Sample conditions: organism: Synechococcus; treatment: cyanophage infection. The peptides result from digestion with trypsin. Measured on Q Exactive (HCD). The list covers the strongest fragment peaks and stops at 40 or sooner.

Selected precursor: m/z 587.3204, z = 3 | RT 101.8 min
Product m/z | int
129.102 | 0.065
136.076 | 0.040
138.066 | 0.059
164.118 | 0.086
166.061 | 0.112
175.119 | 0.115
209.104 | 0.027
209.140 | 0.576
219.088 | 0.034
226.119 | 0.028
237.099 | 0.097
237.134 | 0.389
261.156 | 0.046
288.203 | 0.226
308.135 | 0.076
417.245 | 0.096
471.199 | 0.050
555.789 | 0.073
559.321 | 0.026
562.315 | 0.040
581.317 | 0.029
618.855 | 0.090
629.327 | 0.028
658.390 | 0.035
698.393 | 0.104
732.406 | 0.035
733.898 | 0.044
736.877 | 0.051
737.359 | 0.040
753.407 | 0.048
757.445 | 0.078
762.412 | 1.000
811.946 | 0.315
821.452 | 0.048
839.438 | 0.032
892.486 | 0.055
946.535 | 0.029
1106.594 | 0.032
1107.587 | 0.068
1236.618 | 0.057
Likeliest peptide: HVGTEIGPIARPDEIR, 99%
Modifications: none
Formula: C76H126N24O24
Calculated monoisotopic mass: 1758.9377 Da
Mass error: +1.0 ppm
Share of listed intensity explained: 69%
Bonds covered: 9 of 15
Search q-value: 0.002
Neutral mass: 1758.939 Da
Fragment ions: y14(2+) at 762.412; a2 at 209.140; b2 at 237.134; y15(2+) at 811.946; y2 at 288.203; y1 at 175.119; y3 at 417.245; y11(2+) at 618.855; b14(2+) at 736.877; y14-H2O(2+) at 753.407; y13(2+) at 733.898; y10(2+) at 562.315; y7-NH3 at 839.438; y10-NH3 at 1106.594; precursor-H2O(3+) at 581.317; y5 at 629.327